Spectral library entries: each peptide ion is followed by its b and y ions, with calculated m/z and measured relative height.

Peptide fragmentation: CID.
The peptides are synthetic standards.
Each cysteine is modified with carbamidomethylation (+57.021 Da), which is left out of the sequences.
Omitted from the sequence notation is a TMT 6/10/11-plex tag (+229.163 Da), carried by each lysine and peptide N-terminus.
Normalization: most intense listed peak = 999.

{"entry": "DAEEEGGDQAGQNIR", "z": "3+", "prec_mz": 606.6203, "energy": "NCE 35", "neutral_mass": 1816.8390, "peaks": [[587.326,999,"y5"],[658.363,480,"y6"],[803.362,373,"b5"],[402.246,280,"y3"],[674.319,280,"b4"],[545.277,226,"b3"],[508.249,186,"y10²⁺"],[530.305,160,"y4"],[917.405,147,"b7"],[860.383,133,"b6"],[572.771,120,"y11²⁺"],[786.422,120,"y7"],[288.203,93,"y2"],[1032.432,93,"b8"],[451.228,80,"y8²⁺"],[479.739,80,"y9²⁺"],[393.714,67,"y7²⁺"],[175.119,53,"y1"],[416.234,40,"b2"],[901.449,40,"y8"],[1160.490,40,"b9"],[345.197,27,"b1"],[637.292,27,"y12²⁺"],[701.813,27,"y13²⁺"],[1015.492,27,"y10"],[329.685,13,"y6²⁺"],[958.470,13,"y9"]]}

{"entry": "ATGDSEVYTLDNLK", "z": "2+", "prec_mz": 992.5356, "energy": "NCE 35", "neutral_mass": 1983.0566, "peaks": [[603.403,999,"y3"],[574.303,963,"b4"],[1381.668,763,"b11"],[1410.768,726,"y10"],[932.561,509,"y6"],[790.378,490,"b6"],[376.276,454,"y1"],[1095.625,381,"y7"],[889.446,345,"b7"],[718.430,272,"y4"],[1052.510,254,"b8"],[1194.693,254,"y8"],[831.514,218,"y5"],[489.360,182,"y2"],[1608.795,164,"b13"],[1153.557,127,"b9"],[459.276,109,"b3"],[1266.641,109,"b10"],[1495.711,109,"b12"],[1683.864,91,"y13"],[402.255,73,"b2"],[661.335,73,"b5"],[763.401,73,"y11²⁺"],[1323.736,73,"y9"],[1582.816,73,"y12"],[301.207,54,"b1"],[842.436,54,"y13²⁺"],[1525.795,36,"y11"],[662.372,18,"y9²⁺"],[705.888,18,"y10²⁺"]]}

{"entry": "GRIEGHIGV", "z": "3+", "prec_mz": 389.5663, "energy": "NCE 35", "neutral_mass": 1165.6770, "peaks": [[440.754,999,"y8²⁺"],[440.254,490,"b6²⁺"],[496.796,410,"b7²⁺"],[525.306,210,"b8²⁺"],[175.108,90,"y2"],[482.272,90,"y5"],[288.192,70,"y3"],[371.724,30,"b5²⁺"],[343.213,20,"b4²⁺"]]}

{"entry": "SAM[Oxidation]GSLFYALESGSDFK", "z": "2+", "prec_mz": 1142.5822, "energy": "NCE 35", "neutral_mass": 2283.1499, "peaks": [[523.344,999,"y2"],[869.457,629,"y6"],[1182.620,480,"y9"],[1345.684,470,"y10"],[998.499,370,"y7"],[1492.752,330,"y11"],[875.448,320,"y14²⁺"],[1761.820,300,"b15"],[782.425,240,"y5"],[1415.708,240,"b11"],[939.481,220,"b7"],[1102.544,220,"b8"],[1173.581,190,"b9"],[1286.665,170,"b10"],[792.412,150,"b6"],[376.276,120,"y1"],[1749.890,120,"y14"],[1605.836,110,"y12"],[638.371,90,"y3"],[679.328,80,"b5"],[388.239,70,"b2"],[725.403,70,"y4"],[1502.740,60,"b12"],[984.485,50,"y16²⁺"],[1692.868,50,"y13"],[535.275,40,"b3"],[1908.889,40,"b16"],[1646.793,30,"b14"],[592.296,20,"b4"],[1896.925,20,"y15"],[1967.962,20,"y16"],[1559.761,10,"b13"]]}

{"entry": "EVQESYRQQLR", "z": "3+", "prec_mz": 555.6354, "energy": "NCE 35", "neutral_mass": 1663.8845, "peaks": [[475.762,999,"y7²⁺"],[689.352,589,"b9²⁺"],[745.894,569,"b10²⁺"],[715.382,390,"b4"],[544.320,220,"y4"],[653.847,210,"y10²⁺"],[586.340,200,"b3"],[458.281,170,"b2"],[540.283,100,"y8²⁺"],[175.119,90,"y1"],[359.213,90,"b1"],[625.322,90,"b8²⁺"],[802.414,80,"b5"],[416.262,70,"y3"],[288.203,30,"y2"],[432.246,30,"y6²⁺"],[561.293,30,"b7²⁺"],[604.313,30,"y9²⁺"],[350.714,20,"y5²⁺"],[965.478,20,"b6"],[272.664,10,"y4²⁺"]]}

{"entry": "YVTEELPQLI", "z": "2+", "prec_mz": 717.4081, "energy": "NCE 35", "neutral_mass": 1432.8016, "peaks": [[964.519,999,"b6"],[470.297,566,"y4"],[1189.630,94,"b8"],[583.381,57,"y5"],[851.435,57,"b5"],[245.186,19,"y2"]]}

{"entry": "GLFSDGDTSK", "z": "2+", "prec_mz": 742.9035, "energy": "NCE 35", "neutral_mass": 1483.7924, "peaks": [[564.355,999,"y3"],[921.452,679,"b7"],[749.403,599,"b5"],[736.404,430,"y5"],[547.344,180,"b3"],[938.463,180,"y7"],[400.276,160,"b2"],[1085.531,160,"y8"],[376.276,120,"y1"],[287.192,90,"b1"],[634.376,90,"b4"],[463.308,80,"y2"],[851.431,70,"y6"],[1022.499,40,"b8"],[1109.531,40,"b9"],[679.382,30,"y4"],[1198.615,30,"y9"],[806.425,20,"b6"]]}

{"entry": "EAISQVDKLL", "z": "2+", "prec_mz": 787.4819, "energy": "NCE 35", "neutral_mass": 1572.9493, "peaks": [[972.520,999,"b7"],[721.935,960,"b9²⁺"],[602.444,884,"y3"],[665.393,577,"b8²⁺"],[1031.630,500,"y7"],[430.250,346,"b2"],[543.334,346,"b3"],[758.425,346,"b5"],[359.213,269,"b1"],[630.366,192,"b4"],[717.471,192,"y4"],[1215.751,192,"y9"],[816.539,154,"y5"],[857.493,154,"b6"],[1144.714,154,"y8"],[944.598,115,"y6"]]}

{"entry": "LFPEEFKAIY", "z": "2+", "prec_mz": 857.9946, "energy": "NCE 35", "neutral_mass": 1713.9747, "peaks": [[767.458,999,"b9²⁺"],[710.916,789,"b8²⁺"],[1225.667,699,"y8"],[675.397,390,"b7²⁺"],[490.323,370,"b2"],[343.254,270,"b1"],[1372.735,270,"y9"],[870.529,100,"y5"],[716.418,90,"b4"],[845.461,90,"b5"],[999.571,90,"y6"],[723.460,70,"y4"],[992.529,40,"b6"],[686.871,30,"y9²⁺"],[1128.614,30,"y7"],[587.375,20,"b3"],[613.337,20,"y8²⁺"]]}

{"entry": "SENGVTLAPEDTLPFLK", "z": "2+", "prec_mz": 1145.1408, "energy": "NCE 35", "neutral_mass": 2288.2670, "peaks": [[1001.547,999,"b8"],[1288.735,879,"y9"],[733.481,739,"y4"],[930.509,460,"b7"],[947.613,380,"y6"],[1359.772,350,"y10"],[716.378,260,"b5"],[817.425,250,"b6"],[1342.669,250,"b11"],[1556.801,200,"b13"],[1573.904,170,"y12"],[617.309,130,"b4"],[1062.640,100,"y7"],[1472.856,90,"y11"],[376.276,80,"y1"],[489.360,80,"y2"],[560.288,70,"b3"],[846.565,70,"y5"],[1443.716,60,"b12"],[446.245,50,"b2"],[1227.642,50,"b10"],[1914.006,50,"b16"],[1729.994,30,"y14"],[1844.037,30,"y15"],[636.428,20,"y3"],[1191.682,20,"y8"],[1672.972,20,"y13"],[1800.922,20,"b15"]]}

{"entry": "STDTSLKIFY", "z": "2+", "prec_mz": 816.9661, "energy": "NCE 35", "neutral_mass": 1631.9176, "peaks": [[596.353,999,"b7²⁺"],[652.895,879,"b8²⁺"],[726.429,869,"b9²⁺"],[533.277,679,"b3"],[1100.655,599,"y7"],[799.492,230,"y4"],[999.608,90,"y6"],[721.357,70,"b5"],[1316.730,70,"y9"],[317.202,60,"b1"],[634.325,60,"b4"],[834.441,60,"b6"],[912.576,60,"y5"],[1215.682,60,"y8"],[418.250,40,"b2"],[1191.698,20,"b7"],[550.831,10,"y7²⁺"]]}

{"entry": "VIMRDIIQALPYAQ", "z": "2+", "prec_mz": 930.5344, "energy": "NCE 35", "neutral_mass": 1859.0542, "peaks": [[1382.839,999,"b10"],[691.923,969,"b10²⁺"],[857.500,639,"b13²⁺"],[635.381,519,"b9²⁺"],[821.981,490,"b12²⁺"],[478.230,200,"y4"],[599.863,190,"b8²⁺"],[1269.755,190,"b9"],[740.450,180,"b11²⁺"],[1070.659,160,"b7"],[844.491,140,"b5"],[1198.718,120,"b8"],[591.314,50,"y5"],[957.575,50,"b6"],[1531.830,40,"y13"],[329.239,20,"b1"],[442.323,20,"b2"],[1418.746,20,"y12"],[535.833,10,"b7²⁺"],[573.363,10,"b3"],[729.464,10,"b4"],[790.409,10,"y7"],[1287.706,10,"y11"]]}

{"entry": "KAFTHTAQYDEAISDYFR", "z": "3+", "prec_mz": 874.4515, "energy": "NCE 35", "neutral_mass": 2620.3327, "peaks": [[811.441,999,"b10²⁺"],[1069.052,509,"b15²⁺"],[672.395,490,"b8²⁺"],[485.251,470,"y3"],[911.480,460,"b12²⁺"],[1000.473,450,"y8"],[608.366,440,"b7²⁺"],[1278.564,390,"y10"],[522.324,360,"b5²⁺"],[1115.500,360,"y9"],[687.310,290,"y5"],[572.848,280,"b6²⁺"],[968.022,250,"b13²⁺"],[800.394,230,"y6"],[1477.659,200,"y12"],[805.534,180,"b3"],[906.581,180,"b4"],[658.465,170,"b2"],[753.927,170,"b9²⁺"],[1406.622,150,"y11"],[587.428,140,"b1"],[1224.118,130,"b17²⁺"],[453.794,110,"b4²⁺"],[600.278,110,"y4"],[858.387,110,"y14²⁺"],[982.445,100,"y16²⁺"],[1578.707,100,"y13"],[403.270,90,"b3²⁺"],[1043.640,90,"b5"],[500.740,80,"y8²⁺"],[558.254,70,"y9²⁺"],[789.857,70,"y13²⁺"],[1215.725,70,"b7"],[1011.538,60,"b14²⁺"],[1150.584,50,"b16²⁺"],[329.736,40,"b2²⁺"],[875.962,40,"b11²⁺"],[639.786,30,"y10²⁺"],[703.815,30,"y11²⁺"],[739.333,30,"y12²⁺"],[1017.963,30,"y17²⁺"],[1144.688,30,"b6"],[322.187,20,"y2"],[400.701,20,"y6²⁺"],[908.910,20,"y15²⁺"],[1715.766,20,"y14"],[294.218,10,"b1²⁺"],[344.158,10,"y5²⁺"],[436.219,10,"y7²⁺"],[1343.784,10,"b8"],[1816.814,10,"y15"]]}

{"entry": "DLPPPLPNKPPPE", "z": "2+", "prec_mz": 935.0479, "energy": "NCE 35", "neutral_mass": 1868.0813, "peaks": [[706.411,999,"y11²⁺"],[715.942,979,"b9²⁺"],[1411.815,969,"y11"],[458.281,599,"b2"],[1007.572,539,"y7"],[1430.877,529,"b9"],[345.197,430,"b1"],[439.219,380,"y4"],[1314.762,350,"y10"],[862.524,330,"b6"],[657.885,300,"y10²⁺"],[764.469,190,"b10²⁺"],[555.334,180,"b3"],[1217.709,160,"y9"],[342.166,100,"y3"],[762.953,100,"y12²⁺"],[1524.899,90,"y12"],[796.477,80,"y5"],[861.521,60,"b12²⁺"],[1073.619,60,"b8"],[609.358,40,"y9²⁺"],[812.995,40,"b11²⁺"],[455.763,30,"y6²⁺"],[504.290,30,"y7²⁺"],[652.387,30,"b4"],[1120.656,30,"y8"],[910.520,20,"y6"],[749.440,10,"b5"],[1527.930,10,"b10"]]}